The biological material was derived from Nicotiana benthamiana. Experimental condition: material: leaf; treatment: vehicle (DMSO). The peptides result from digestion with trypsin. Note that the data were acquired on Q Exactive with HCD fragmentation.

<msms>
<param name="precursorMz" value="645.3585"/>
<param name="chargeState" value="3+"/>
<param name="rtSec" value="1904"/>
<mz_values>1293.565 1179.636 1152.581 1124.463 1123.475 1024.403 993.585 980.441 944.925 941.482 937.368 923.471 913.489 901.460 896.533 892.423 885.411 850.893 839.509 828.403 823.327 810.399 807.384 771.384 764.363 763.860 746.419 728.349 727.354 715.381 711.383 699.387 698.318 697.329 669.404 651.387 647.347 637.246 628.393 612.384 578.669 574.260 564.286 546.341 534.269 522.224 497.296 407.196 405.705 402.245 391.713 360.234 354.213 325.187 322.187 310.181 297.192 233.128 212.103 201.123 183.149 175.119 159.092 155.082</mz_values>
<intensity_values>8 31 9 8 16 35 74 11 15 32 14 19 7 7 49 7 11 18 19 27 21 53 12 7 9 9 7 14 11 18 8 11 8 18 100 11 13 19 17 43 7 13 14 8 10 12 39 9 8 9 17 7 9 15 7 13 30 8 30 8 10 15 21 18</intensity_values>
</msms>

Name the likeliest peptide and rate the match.
  ALHNQYTLPGGIGPIQVR (prob. 99%)

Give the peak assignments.
669.404 (y6), 993.585 (y10), 896.533 (y9), 612.384 (y5), 497.296 (y10^2), 941.482 (b8), 212.103 (internal PGG), 828.403 (b7), 839.509 (y8), 923.471 (b8-18), 155.082 (internal PG), 175.119 (y1), 325.187 (internal LPGG), 564.286 (b5), 727.354 (b6), 402.245 (y3), 1152.581 (b11), 322.187 (b3), 913.489 (a8)
Likely interfering peptide: YPIEHGIVSNWDDMEK [z=3] - 407.196 (y3), 522.224 (y4), 637.246 (y5), 697.329 (b6), 823.327 (y6), 937.368 (y7), 1024.403 (y8), 1123.475 (y9)